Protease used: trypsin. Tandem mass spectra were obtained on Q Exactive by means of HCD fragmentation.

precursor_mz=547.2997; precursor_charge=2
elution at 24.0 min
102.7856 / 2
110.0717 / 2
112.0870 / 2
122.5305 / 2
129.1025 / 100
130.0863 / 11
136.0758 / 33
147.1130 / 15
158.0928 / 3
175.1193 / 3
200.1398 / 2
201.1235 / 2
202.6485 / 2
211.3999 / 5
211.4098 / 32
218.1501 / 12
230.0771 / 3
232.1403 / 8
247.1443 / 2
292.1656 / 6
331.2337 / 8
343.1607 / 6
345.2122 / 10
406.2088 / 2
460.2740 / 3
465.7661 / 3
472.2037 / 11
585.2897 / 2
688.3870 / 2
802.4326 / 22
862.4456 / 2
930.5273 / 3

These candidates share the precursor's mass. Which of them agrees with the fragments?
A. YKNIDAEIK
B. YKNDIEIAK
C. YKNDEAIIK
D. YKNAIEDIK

YKNDIEIAK, listed as B.

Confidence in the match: 99%
Fragment ions:
147.1130	y1
218.1501	y2
331.2337	y3
460.2740	y4
688.3870	y6
802.4326	y7
930.5273	y8
465.7661	y8 2+
292.1656	b2
406.2088	b3
129.1025	y1-H2O
130.0863	y1-NH3
200.1398	y2-H2O
201.1235	y2-NH3
343.1607	internal-NDI
472.2037	internal-NDIE
136.0758	imm. Y